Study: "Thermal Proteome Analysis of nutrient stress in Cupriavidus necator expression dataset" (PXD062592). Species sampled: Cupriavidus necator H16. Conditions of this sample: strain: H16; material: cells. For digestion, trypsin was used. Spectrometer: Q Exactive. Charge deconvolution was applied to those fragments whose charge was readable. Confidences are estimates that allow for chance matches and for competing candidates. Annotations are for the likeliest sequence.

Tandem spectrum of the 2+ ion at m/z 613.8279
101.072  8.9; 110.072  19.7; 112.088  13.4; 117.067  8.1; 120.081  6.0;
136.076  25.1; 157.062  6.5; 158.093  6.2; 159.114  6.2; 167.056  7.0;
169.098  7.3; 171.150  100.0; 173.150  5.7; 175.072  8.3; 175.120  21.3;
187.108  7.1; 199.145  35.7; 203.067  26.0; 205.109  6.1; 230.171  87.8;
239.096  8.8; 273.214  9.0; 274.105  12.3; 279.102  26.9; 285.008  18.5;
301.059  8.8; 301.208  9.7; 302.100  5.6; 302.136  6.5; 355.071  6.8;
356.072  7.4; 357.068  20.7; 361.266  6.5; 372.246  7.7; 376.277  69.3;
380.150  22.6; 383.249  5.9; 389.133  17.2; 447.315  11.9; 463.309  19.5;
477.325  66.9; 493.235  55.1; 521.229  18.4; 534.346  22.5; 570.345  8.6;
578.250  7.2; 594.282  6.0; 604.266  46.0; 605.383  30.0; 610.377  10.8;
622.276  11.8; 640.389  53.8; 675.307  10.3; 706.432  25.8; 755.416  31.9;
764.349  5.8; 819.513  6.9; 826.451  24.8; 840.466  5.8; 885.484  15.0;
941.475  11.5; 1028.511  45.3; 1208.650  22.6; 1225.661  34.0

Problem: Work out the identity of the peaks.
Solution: 376.277 = y1, 477.325 = y2, 640.389 = y3, 755.416 = y4, 826.451 = y5, 941.475 = y6, 1028.511 = y7, 199.145 = b2, 171.150 = a2, 274.105 = int. SDA, 302.100 = int. DAD, 302.136 = int. VSD, 389.133 = int. SDAD, 136.076 = imm Y, 230.171 = cleaved tag

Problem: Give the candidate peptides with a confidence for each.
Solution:
1. VVSDADYTK(+229.16), secure, 99%

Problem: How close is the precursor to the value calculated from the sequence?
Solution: We calculate m/z 613.8269, so the error is +1.6 ppm.

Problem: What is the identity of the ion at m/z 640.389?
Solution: The signal at m/z 640.389 corresponds to y3, namely the last 3 residues (YTK), charge 1+.

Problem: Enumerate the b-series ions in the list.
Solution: b2.

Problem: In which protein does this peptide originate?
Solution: Cytochrome c oxidase subunit 2 (ctaC, Q0KES8), residues 256 to 264.